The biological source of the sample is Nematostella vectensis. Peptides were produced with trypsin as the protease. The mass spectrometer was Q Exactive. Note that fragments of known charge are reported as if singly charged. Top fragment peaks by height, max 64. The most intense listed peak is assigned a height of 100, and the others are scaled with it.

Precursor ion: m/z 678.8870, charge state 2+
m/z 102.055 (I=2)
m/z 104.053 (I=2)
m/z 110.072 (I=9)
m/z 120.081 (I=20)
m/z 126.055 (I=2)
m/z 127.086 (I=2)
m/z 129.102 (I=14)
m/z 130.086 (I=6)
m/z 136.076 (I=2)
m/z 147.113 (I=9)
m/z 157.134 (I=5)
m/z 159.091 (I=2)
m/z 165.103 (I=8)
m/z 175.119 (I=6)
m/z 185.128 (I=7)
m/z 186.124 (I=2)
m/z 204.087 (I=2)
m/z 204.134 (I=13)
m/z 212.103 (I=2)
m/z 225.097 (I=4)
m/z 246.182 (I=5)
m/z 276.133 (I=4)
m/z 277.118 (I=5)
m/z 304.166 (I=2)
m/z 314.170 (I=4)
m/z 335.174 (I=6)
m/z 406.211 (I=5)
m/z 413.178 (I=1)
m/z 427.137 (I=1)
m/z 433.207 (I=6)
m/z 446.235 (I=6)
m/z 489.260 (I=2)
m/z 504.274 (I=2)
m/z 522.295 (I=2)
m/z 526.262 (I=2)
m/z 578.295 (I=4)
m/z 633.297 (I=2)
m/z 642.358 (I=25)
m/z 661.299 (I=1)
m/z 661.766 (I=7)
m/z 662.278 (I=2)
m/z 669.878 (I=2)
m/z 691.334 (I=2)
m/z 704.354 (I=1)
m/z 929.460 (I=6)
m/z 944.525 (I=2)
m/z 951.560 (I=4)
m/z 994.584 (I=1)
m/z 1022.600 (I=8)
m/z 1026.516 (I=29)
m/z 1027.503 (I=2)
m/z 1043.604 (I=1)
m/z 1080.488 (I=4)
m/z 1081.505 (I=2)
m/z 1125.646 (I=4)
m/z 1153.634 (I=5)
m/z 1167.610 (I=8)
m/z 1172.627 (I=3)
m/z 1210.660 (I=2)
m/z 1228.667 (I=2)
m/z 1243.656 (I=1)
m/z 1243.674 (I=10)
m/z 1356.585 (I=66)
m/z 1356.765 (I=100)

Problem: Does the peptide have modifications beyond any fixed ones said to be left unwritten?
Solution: Modifications to report: none.

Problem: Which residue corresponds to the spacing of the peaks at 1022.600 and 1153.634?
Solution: The two peaks differ by 131.034; this matches methionine (M), residue mass 131.040.

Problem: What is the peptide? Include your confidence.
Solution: {"IAEVSRPVVAMGK": 0.99}

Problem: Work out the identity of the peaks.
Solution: {"147.113": "y1", "204.134": "y2", "335.174": "y3", "406.211": "y4", "944.525": "y9", "1043.604": "y10", "1243.674": "y12", "185.128": "b2", "314.170": "b3", "951.560": "b9", "1022.600": "b10", "1153.634": "b11", "1210.660": "b12", "129.102": "y1-H2O", "130.086": "y1-NH3", "186.124": "y2-H2O", "157.134": "a2", "1125.646": "a11", "669.878": "precursor-H2O^2+", "1356.765": "precursor", "102.055": "imm(E)", "104.053": "imm(M)"}

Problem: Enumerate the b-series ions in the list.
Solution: b2, b3, b9, b10, b11 and b12.

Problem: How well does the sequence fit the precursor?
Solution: Theoretical m/z = 678.8870, thus error = 0.0 ppm.

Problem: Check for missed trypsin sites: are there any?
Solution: None were missed.